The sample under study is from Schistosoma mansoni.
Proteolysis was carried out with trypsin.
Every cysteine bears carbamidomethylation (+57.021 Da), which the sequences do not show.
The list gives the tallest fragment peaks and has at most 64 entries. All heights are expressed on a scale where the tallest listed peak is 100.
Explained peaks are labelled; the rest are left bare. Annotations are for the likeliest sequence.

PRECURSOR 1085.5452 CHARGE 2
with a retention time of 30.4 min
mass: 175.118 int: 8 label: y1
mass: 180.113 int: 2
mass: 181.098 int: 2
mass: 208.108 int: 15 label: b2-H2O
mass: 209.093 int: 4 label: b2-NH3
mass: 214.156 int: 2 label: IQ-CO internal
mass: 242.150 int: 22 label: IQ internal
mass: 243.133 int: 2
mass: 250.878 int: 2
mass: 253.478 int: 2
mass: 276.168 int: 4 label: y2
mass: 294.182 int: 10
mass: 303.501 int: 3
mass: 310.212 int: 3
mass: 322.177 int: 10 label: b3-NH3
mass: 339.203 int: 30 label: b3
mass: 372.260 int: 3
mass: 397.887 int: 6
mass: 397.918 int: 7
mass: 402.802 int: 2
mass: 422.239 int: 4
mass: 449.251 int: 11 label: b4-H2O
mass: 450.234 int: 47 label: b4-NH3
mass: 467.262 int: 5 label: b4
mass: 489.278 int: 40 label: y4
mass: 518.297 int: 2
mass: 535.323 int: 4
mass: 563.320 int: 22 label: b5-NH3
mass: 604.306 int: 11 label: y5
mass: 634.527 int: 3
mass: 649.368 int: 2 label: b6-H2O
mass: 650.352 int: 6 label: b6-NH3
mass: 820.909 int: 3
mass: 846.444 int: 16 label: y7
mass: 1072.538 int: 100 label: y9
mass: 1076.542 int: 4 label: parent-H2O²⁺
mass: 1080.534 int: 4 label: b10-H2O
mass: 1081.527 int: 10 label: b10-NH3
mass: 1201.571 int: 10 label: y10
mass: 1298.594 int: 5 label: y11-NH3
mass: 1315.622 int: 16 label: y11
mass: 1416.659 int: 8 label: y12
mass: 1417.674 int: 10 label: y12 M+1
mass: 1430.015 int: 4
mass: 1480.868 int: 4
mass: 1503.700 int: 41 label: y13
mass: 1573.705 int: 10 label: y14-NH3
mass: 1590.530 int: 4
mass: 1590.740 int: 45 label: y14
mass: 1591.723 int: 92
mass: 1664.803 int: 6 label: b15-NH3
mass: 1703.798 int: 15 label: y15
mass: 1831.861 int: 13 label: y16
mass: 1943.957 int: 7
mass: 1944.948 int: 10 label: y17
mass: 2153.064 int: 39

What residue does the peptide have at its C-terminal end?
R, that is, arginine.

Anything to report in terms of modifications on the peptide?
No.

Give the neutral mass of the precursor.
2169.076 Da, from (m/z − 1.00728) × 2.

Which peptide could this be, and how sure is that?
1) QPIQISSTNEPENKDNVTR (firm)